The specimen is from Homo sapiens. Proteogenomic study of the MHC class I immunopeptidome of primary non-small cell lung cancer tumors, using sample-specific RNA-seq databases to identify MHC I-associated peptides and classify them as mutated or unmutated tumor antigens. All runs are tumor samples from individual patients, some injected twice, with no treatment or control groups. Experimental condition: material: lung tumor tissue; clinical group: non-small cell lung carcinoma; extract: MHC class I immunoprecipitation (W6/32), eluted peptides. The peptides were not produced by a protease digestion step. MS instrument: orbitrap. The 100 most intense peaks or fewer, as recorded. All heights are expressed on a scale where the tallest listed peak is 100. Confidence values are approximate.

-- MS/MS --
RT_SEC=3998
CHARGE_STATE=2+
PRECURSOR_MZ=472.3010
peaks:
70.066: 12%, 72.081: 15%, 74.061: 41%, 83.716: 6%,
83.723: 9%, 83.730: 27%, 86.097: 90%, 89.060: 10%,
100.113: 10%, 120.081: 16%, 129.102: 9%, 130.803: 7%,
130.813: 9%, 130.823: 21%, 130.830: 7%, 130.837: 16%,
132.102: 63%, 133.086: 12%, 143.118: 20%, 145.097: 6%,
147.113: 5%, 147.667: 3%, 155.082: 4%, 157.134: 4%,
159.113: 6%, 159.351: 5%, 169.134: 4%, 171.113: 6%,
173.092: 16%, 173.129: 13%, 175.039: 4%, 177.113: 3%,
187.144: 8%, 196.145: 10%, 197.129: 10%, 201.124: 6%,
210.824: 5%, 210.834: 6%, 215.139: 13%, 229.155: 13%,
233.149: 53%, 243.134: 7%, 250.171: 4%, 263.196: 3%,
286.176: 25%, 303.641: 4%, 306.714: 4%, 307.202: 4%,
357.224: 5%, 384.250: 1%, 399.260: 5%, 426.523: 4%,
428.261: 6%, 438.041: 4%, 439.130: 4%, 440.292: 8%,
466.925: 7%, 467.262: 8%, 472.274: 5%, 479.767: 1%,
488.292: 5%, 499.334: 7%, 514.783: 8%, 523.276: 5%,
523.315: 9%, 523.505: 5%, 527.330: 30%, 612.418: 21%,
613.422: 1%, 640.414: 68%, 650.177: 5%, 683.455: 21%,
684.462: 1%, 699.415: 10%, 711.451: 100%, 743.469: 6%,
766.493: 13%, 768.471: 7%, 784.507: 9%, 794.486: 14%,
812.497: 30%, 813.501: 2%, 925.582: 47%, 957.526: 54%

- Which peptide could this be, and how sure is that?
  1) TVRAVIATL (99%)

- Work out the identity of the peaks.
  72.081 [Imm-V], 74.061 [a1], 86.097 [Imm-L/I], 132.102 [y1], 143.118 [internal AV-CO], 145.097 [internal AT-CO], 155.082 [internal AT-H2O], 171.113 [internal AV], 173.092 [internal AT], 173.129 [a2], 201.124 [b2], 215.139 [y2-H2O], 233.149 [y2], 286.176 [y3-H2O], 357.224 [b3], 399.260 [y4-H2O], 428.261 [b4], 499.334 [a5], 527.330 [b5], 612.418 [a6], 613.422 [a6 M+1], 640.414 [b6], 683.455 [a7], 684.462 [a7 M+1], 711.451 [b7], 784.507 [a8], 794.486 [b8-H2O], 812.497 [b8], 813.501 [b8 M+1]

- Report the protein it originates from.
  Integrator complex subunit 1 (INTS1, Q8N201), residues 1520 to 1528.

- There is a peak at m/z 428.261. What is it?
  What appears at m/z 428.261 is b4, namely the first 4 residues (TVRA), charge 1+.

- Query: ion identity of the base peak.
  The ion observed at m/z 711.451 is b7. It represents the first 7 residues (TVRAVIA), charge 1+.